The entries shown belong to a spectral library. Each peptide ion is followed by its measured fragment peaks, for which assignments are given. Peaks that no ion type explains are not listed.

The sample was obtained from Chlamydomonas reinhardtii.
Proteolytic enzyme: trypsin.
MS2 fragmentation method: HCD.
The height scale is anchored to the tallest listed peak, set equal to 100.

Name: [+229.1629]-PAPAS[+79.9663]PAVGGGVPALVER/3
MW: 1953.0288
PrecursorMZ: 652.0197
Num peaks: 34
112.087 3 Imm-R-NH3
141.102 10 int AP-CO
158.092 3 y1-NH3
169.097 20 int AP
175.118 26 y1
230.169 24 cleaved tag
271.139 6 int VGGG
282.180 17 int PAL
287.134 3 y2-NH3
304.161 3 y2
342.704 6 y6²⁺
370.264 6 a2
381.248 6 int VPAL
386.202 3 y3-NH3
398.259 55 b2
403.229 4 y3
510.292 3 int PALVE
516.312 6 y4
538.353 3 a4
566.347 12 b4
587.349 7 y5
635.369 100 b5-H3PO4
667.375 8 y6-NH3
684.402 57 y6
732.422 6 b6-H3PO4
783.471 3 y7
803.458 25 b7-H3PO4
840.490 8 y8
873.443 4 a7
897.513 17 y9
901.437 8 b7
954.534 95 y10
1053.601 15 y11
1073.592 3 b11-H3PO4
Estimated confidence: 99%

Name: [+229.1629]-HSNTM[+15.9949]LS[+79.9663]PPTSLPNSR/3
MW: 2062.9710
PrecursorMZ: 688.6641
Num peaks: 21
110.071 35 Imm-H
112.087 7 Imm-R-NH3
175.118 37 y1
230.169 64 cleaved tag
284.654 8 b3²⁺
326.173 31 b4-H2O²⁺
335.177 29 b4²⁺
367.227 6 b1
456.218 10 y4-NH3
473.244 32 y4
484.759 6 y9²⁺
499.747 6 b7-H3PO4²⁺
568.300 8 b3
669.350 23 b4
673.358 24 y6
752.383 7 b5-CH4SO
774.407 21 y7
871.456 100 y8
968.515 14 y9
998.486 7 b7-H3PO4
1150.615 7 y11-H3PO4
Estimated confidence: 99%

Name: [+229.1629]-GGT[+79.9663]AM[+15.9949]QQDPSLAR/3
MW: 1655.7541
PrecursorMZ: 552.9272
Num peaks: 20
112.086 13 Imm-R-NH3
157.096 2 int PS-CO
158.091 9 y1-NH3
167.080 7 int PS-H2O
175.118 43 y1
185.091 3 int PS
229.129 2 y2-NH3
230.169 28 cleaved tag
246.154 12 y2
298.174 3 int PSL
344.211 4 b2
427.249 16 b3-H3PO4
446.270 8 y4
498.285 72 b4-H3PO4
526.297 4 y5-NH3
543.322 100 y5
596.261 3 b4
645.319 15 b5-H3PO4
658.350 10 y6
786.405 3 y7
Estimated confidence: 99%

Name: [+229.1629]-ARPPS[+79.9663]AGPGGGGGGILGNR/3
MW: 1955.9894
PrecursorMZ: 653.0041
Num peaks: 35
112.087 10 Imm-R-NH3
155.081 7 int GP
158.092 10 y1-NH3
175.118 34 y1
212.102 7 int GPG
230.169 20 cleaved tag
269.170 9 b3-NH3²⁺
272.134 6 y2-NH3
301.206 6 b1
326.209 16 b4²⁺
329.155 9 y3-NH3
346.182 9 y3
360.720 58 b5-H3PO4²⁺
396.238 21 b6-H3PO4²⁺
424.749 17 b7-H3PO4²⁺
440.280 33 b2-NH3
442.240 7 y4-NH3
457.307 11 b2
459.264 11 y4
473.736 6 b7²⁺
506.268 13 y12²⁺
620.342 100 precursor-H3PO4³⁺
644.339 28 b14-H3PO4²⁺
644.839 28 b14-H3PO4²⁺ 13C
686.390 6 y7
700.878 14 b15-H3PO4²⁺
701.381 15 b15-H3PO4²⁺ 13C
743.415 10 y8
800.433 15 y9
857.455 21 y10
914.476 33 y11
1011.529 27 y12
1068.549 21 y13
1139.585 14 y14
1208.609 7 y15-H3PO4
Estimated confidence: 99%